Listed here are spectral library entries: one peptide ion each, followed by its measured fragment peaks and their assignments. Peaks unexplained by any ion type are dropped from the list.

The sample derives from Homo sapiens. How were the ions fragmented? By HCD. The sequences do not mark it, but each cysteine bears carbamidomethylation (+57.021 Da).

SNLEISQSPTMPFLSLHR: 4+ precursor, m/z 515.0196
productMz 120.082, intensity 8, label Imm-F
productMz 171.114, intensity 11, label int. PT-28
productMz 175.120, intensity 15, label y1
productMz 181.098, intensity 24, label int. PT-18
productMz 185.056, intensity 8, label b2-17
productMz 199.108, intensity 15, label int. PT
productMz 200.140, intensity 25, label int. NL-28
productMz 202.083, intensity 47, label b2
productMz 215.140, intensity 12, label int. LE-28
productMz 216.098, intensity 9, label int. SQ
productMz 217.134, intensity 8, label int. PF-28
productMz 228.135, intensity 10, label int. NL
productMz 243.135, intensity 16, label int. LE
productMz 245.130, intensity 10, label int. PF
productMz 312.178, intensity 7, label y2
productMz 315.167, intensity 15, label b3
productMz 425.262, intensity 10, label y3
productMz 427.182, intensity 12, label b4-17
productMz 435.255, intensity 35, label y7^2
productMz 444.211, intensity 26, label b4
productMz 500.773, intensity 14, label y8^2
productMz 512.297, intensity 44, label y4
productMz 557.299, intensity 11, label b5
productMz 599.825, intensity 22, label y10^2
productMz 625.380, intensity 28, label y5
productMz 772.449, intensity 14, label y6
productMz 869.502, intensity 100, label y7
productMz 1000.550, intensity 12, label y8
productMz 1101.593, intensity 10, label y9
P(correct): 0.99

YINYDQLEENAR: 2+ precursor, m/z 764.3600
productMz 136.076, intensity 94, label Imm-Y
productMz 175.118, intensity 20, label y1
productMz 249.160, intensity 100, label a2
productMz 250.119, intensity 25, label int. NY-28
productMz 277.154, intensity 29, label b2
productMz 278.113, intensity 14, label int. NY
productMz 360.198, intensity 10, label y3
productMz 391.196, intensity 39, label b3
productMz 489.241, intensity 29, label y4
productMz 618.289, intensity 47, label y5
productMz 731.373, intensity 25, label y6
productMz 842.410, intensity 11, label y7-17
productMz 859.431, intensity 40, label y7
productMz 957.431, intensity 9, label y8-17
productMz 974.448, intensity 70, label y8
productMz 1137.510, intensity 55, label y9
productMz 1251.549, intensity 70, label y10
P(correct): 0.99

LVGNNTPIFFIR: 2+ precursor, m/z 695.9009
productMz 120.082, intensity 5, label Imm-F
productMz 172.073, intensity 4, label int. GN
productMz 175.120, intensity 11, label y1
productMz 185.166, intensity 60, label a2
productMz 213.161, intensity 20, label b2
productMz 216.099, intensity 3, label int. NT
productMz 229.095, intensity 3, label int. NN
productMz 270.183, intensity 5, label b3
productMz 286.117, intensity 3, label int. GNN
productMz 288.205, intensity 6, label y2
productMz 384.228, intensity 3, label b4
productMz 387.165, intensity 5, label int. GNNT
productMz 396.745, intensity 4, label y6^2
productMz 435.275, intensity 11, label y3
productMz 481.245, intensity 3, label b5-17
productMz 495.287, intensity 3, label y8-18^2
productMz 495.782, intensity 3, label y8-17^2
productMz 580.819, intensity 3, label y10-18^2
productMz 581.312, intensity 5, label b6-18
productMz 792.482, intensity 100, label y6
productMz 893.530, intensity 23, label y7
productMz 989.563, intensity 3, label y8-18
productMz 990.552, intensity 4, label y8-17
productMz 1007.575, intensity 17, label y8
productMz 1121.619, intensity 8, label y9
productMz 1160.631, intensity 3, label y10-18
productMz 1161.617, intensity 13, label y10-17
productMz 1178.641, intensity 72, label y10
P(correct): 0.99

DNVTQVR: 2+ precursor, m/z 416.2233
productMz 175.120, intensity 13, label y1
productMz 202.084, intensity 10, label a2
productMz 212.068, intensity 10, label b2-18
productMz 213.052, intensity 11, label b2-17
productMz 230.079, intensity 66, label b2
productMz 230.116, intensity 3, label int. TQ
productMz 257.162, intensity 3, label y2-17
productMz 274.189, intensity 13, label y2
productMz 301.152, intensity 2, label a3
productMz 312.122, intensity 4, label b3-17
productMz 329.147, intensity 4, label b3
productMz 384.238, intensity 3, label y3-18
productMz 385.222, intensity 4, label y3-17
productMz 402.248, intensity 44, label y3
productMz 413.169, intensity 9, label b4-17
productMz 485.286, intensity 2, label y4-18
productMz 486.272, intensity 3, label y4-17
productMz 503.297, intensity 100, label y4
productMz 602.366, intensity 48, label y5
productMz 699.384, intensity 2, label y6-17
P(correct): 0.99

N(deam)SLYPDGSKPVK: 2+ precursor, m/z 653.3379
productMz 129.102, intensity 23, label y1-18
productMz 130.086, intensity 10, label y1-17
productMz 136.075, intensity 23, label Imm-Y
productMz 147.112, intensity 8, label y1
productMz 173.128, intensity 7, label int. SL-28
productMz 201.122, intensity 7, label int. SL
productMz 203.065, intensity 9, label b2
productMz 288.154, intensity 3, label a3
productMz 298.139, intensity 26, label b3-18
productMz 316.148, intensity 15, label b3
productMz 343.233, intensity 9, label y3
productMz 357.137, intensity 3, label int. PDGS
productMz 414.231, intensity 11, label y8^2
productMz 485.235, intensity 13, label int. PDGSK
productMz 495.764, intensity 9, label y9^2
productMz 615.377, intensity 10, label y6
productMz 730.396, intensity 8, label y7
productMz 809.440, intensity 4, label y8-18
productMz 827.460, intensity 100, label y8
productMz 990.524, intensity 19, label y9
P(correct): 0.99

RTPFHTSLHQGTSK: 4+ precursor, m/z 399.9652
productMz 110.073, intensity 100, label Imm-H
productMz 120.083, intensity 4, label Imm-F
productMz 129.104, intensity 22, label y1-18
productMz 130.088, intensity 12, label y1-17
productMz 147.115, intensity 11, label y1
productMz 216.138, intensity 5, label y2-18
productMz 234.148, intensity 14, label y2
productMz 251.639, intensity 4, label y5-18^2
productMz 258.160, intensity 19, label b2
productMz 266.129, intensity 3, label int. HQ
productMz 320.177, intensity 8, label b5^2
productMz 329.176, intensity 4, label y6^2
productMz 335.197, intensity 5, label y3
productMz 370.701, intensity 6, label b6^2
productMz 374.208, intensity 6, label y4-18
productMz 392.220, intensity 18, label y4
productMz 405.212, intensity 13, label b7-18^2
productMz 414.217, intensity 6, label b7^2
productMz 439.240, intensity 4, label int. HTSL
productMz 461.754, intensity 8, label b8-18^2
productMz 470.759, intensity 4, label b8^2
productMz 474.290, intensity 25, label a4
productMz 479.759, intensity 9, label y9^2
productMz 484.256, intensity 4, label b13^3
productMz 502.284, intensity 57, label b4
productMz 520.279, intensity 11, label y5
productMz 539.288, intensity 6, label b9^2
productMz 639.345, intensity 5, label b5
productMz 657.342, intensity 7, label y6
productMz 912.520, intensity 7, label a8
productMz 940.515, intensity 9, label b8
P(correct): 0.99